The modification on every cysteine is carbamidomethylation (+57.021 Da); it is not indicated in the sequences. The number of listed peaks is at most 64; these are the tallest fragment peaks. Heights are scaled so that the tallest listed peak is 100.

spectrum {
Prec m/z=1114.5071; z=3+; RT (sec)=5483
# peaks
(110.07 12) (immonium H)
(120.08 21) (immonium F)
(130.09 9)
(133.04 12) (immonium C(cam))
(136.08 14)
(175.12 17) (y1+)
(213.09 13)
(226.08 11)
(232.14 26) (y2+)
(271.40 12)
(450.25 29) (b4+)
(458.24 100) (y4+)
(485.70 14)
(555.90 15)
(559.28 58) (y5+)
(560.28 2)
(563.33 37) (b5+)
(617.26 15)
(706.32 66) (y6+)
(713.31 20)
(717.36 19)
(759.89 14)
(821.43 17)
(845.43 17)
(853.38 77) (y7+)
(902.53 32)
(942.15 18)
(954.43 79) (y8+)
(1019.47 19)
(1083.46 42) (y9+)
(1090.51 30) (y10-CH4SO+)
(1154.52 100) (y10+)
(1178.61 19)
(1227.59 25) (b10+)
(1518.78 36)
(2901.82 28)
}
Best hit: NVVHIFTQQCFNDELQDVAETFM[+15.9949]TPEGR
Estimated confidence: 90%
Runners-up: nothing close
Mods: oxidation on M23; Calculated monoisotopic mass: 3340.5129 Da; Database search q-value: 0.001; Species: Drosophila melanogaster

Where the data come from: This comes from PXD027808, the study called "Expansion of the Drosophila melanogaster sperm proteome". The origin of the sample is Drosophila melanogaster. The proteins underwent trypsin digestion. The data come from Q Exactive.